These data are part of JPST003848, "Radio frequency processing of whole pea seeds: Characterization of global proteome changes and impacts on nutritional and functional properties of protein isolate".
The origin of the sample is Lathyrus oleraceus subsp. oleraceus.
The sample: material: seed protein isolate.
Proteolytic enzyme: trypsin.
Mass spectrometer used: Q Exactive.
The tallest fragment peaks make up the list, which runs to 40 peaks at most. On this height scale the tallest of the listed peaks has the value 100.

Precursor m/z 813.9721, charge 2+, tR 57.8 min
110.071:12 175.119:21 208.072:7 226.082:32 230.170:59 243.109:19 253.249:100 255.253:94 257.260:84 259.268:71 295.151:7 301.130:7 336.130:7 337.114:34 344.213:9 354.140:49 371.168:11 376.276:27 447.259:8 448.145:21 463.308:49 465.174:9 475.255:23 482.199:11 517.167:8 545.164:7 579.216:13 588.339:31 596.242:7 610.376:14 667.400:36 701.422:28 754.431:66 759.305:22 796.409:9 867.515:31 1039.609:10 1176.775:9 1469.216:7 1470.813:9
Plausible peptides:
1) [+229.1629]-GGMIILPAGIYHR [90%]
PTMs: a TMT 6/10/11-plex tag on the N-terminus
Calculated mass: 1625.9279 Da
Intensity explained: 20%
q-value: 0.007
Protein: Acireductone dioxygenase (KIW84_065540, A0A9D4WFT0)
Organism: Pisum sativum
Stretches of unproven order: G1-G2, L6-G9, I10-H12
Ions assigned: {"y_1": 175.12, "b_2": 344.21, "b_3": 475.26, "b_4": 588.34, "b_5": 701.42, "b_9": 1039.61, "y_2-NH3": 295.15, "y_7-NH3": 796.41, "a_3": 447.26, "H immonium": 110.07, "intact tag": 230.17}